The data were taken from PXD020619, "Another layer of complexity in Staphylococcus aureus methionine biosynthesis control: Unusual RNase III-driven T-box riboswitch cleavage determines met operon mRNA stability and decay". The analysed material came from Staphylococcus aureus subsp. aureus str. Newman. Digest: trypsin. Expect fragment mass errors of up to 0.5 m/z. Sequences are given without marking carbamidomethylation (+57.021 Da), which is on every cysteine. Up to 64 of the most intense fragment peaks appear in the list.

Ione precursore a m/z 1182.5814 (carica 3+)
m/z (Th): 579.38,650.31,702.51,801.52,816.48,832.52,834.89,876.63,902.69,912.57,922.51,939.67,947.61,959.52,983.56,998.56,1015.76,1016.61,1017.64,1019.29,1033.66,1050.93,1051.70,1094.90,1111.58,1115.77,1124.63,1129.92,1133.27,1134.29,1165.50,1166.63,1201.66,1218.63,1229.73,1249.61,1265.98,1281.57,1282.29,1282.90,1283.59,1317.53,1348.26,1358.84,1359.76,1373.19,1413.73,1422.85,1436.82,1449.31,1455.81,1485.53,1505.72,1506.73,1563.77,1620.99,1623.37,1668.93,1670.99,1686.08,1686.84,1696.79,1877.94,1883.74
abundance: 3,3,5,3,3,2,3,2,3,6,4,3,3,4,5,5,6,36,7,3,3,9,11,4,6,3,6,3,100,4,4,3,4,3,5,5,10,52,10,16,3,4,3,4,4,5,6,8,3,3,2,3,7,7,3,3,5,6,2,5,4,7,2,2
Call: K[Label:13C(6)15N(2)]EDFAEALAQAVPDGIDVYFENVGGTVGDEVFK[Label:13C(6)15N(2)] (99%)
Formula: C147[13C]12H237N33[15N]4O54; Monoisotopic mass: 3544.7221 Da; Precursor mass error: +0.1 ppm; Intensity explained: 54%; Bond coverage: 15 of 32; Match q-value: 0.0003; Source protein: Uncharacterized protein (NWMN_2091, A0A0H3KI57); Residues: 199-231; Protein's organism: Staphylococcus aureus; Order not fixed by the main ion series: K1-L8, A11-V12, P13-I16, D17-V18, G28-K33
Labelled peaks:
y21^2: 1133.27
y10: 1016.61
y24^2: 1282.29
b23^2: 1265.98
b27^2: 1422.85
y10 M+1: 1017.64
y14 M+1: 1506.73
y14: 1505.72
y15: 1668.93
b8: 912.57
b10: 1111.58
b26^2: 1373.19
b9: 983.56
y12: 1229.73
y6: 702.51
y9: 959.52
y13: 1358.84
y13 M+1: 1359.76
y11: 1115.77
b18^2: 939.67
y8: 902.69
y7: 801.52
b16^2: 832.52
b18: 1877.94